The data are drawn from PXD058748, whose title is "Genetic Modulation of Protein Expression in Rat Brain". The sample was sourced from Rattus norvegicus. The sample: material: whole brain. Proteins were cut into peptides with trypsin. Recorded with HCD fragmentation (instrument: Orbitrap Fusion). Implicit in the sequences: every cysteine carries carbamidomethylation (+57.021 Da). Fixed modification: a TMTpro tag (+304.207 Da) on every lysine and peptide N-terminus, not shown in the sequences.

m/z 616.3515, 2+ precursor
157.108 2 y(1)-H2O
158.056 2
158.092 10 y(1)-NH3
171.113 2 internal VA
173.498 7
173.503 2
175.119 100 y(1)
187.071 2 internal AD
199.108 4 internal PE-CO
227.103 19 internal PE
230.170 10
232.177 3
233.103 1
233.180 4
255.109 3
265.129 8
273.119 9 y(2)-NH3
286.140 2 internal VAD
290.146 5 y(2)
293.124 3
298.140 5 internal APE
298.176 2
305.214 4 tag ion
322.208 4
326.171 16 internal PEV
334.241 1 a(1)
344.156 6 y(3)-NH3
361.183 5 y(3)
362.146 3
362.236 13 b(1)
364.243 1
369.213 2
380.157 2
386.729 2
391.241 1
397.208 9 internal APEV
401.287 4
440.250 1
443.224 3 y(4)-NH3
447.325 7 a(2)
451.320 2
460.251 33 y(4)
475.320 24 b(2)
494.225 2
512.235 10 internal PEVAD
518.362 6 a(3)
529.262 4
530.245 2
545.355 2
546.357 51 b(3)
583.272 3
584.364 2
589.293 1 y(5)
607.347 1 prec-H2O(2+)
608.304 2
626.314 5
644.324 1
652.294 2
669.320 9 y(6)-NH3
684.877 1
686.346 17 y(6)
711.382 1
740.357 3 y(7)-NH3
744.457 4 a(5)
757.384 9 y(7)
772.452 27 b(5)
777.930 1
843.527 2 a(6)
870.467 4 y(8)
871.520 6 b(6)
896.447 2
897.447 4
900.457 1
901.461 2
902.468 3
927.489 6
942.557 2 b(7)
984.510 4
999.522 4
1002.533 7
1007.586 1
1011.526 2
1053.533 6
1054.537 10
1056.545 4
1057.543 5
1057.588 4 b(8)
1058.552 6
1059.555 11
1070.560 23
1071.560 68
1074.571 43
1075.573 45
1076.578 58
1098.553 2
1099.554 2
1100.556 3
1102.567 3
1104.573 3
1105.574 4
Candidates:
- GLAPEVADR - 99%
Monoisotopic mass: 1230.6893 Da | Intensity explained: 51% | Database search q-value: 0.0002 | Stretches of unproven order: none